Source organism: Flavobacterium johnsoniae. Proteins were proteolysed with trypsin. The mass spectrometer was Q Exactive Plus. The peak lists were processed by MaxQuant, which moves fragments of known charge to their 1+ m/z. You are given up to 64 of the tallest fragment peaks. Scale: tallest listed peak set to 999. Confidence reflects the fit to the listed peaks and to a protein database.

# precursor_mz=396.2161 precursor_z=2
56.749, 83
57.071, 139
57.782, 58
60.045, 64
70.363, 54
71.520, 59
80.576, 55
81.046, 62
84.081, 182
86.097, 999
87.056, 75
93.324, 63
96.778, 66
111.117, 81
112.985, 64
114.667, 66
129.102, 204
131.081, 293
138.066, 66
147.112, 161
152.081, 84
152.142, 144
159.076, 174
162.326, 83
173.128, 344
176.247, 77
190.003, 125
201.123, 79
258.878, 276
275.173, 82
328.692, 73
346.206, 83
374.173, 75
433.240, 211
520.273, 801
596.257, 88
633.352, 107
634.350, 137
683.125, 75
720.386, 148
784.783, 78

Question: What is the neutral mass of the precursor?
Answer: With 1.00728 as the proton mass, (m/z − 1.00728) × 2 = 790.418 Da.

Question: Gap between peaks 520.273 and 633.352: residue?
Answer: Delta = 113.079; match: leucine or isoleucine (L/I) (residue mass 113.084).

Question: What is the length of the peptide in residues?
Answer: Number of residues: 8.

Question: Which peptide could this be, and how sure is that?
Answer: ASISSAQK, 99%

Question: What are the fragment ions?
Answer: 147.112 -> y1 | 275.173 -> y2 | 346.206 -> y3 | 433.240 -> y4 | 520.273 -> y5 | 633.352 -> y6 | 720.386 -> y7 | 159.076 -> b2 | 129.102 -> y1-18 | 131.081 -> a2 | 173.128 -> int SI-28 | 201.123 -> int SI | 60.045 -> Imm-S | 84.081 -> Imm-K-17 | 86.097 -> Imm-L/I

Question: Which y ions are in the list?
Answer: y1, y2, y3, y4, y5, y6 and y7.

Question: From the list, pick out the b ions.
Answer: b2.

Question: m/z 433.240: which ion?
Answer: m/z 433.240, ion y4, the last 4 residues (SAQK), charge 1+.